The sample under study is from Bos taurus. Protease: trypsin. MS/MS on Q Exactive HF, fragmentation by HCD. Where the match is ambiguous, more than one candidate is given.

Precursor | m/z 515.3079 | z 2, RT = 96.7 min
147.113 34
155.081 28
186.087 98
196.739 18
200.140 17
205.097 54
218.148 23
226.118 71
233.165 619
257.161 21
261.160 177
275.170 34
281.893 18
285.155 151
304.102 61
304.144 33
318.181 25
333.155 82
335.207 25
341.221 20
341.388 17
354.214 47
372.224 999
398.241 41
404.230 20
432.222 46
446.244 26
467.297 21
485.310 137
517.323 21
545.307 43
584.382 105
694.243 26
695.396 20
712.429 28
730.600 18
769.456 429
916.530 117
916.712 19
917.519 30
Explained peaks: y1 (147.113) | internal-PG (155.081) | internal-GQ (186.087) | y2-H2O (200.140) | internal-FG (205.097) | y2 (218.148) | internal-PGA (226.118) | a2 (233.165) | y3-H2O (257.161) | b2 (261.160) | y3 (275.170) | internal-GQV (285.155) | b3 (318.181) | internal-FGQ (333.155) | internal-QVI (341.221) | y4-H2O (354.214) | y4 (372.224) | internal-GQVI (398.241) | internal-FGQV (432.222) | b4 (446.244) | y5 (485.310) | b5 (545.307) | y6 (584.382) | y7-NH3 (695.396) | y7 (712.429) | y8 (769.456) | y9 (916.530)
Candidate: IFGQVIPGAK
Chance of being right: 0.99
Not ruled out: -
Modifications: none
Molecular formula: C49H80N12O12
Explained intensity: 91%
Backbone bonds with an ion: 9 of 9
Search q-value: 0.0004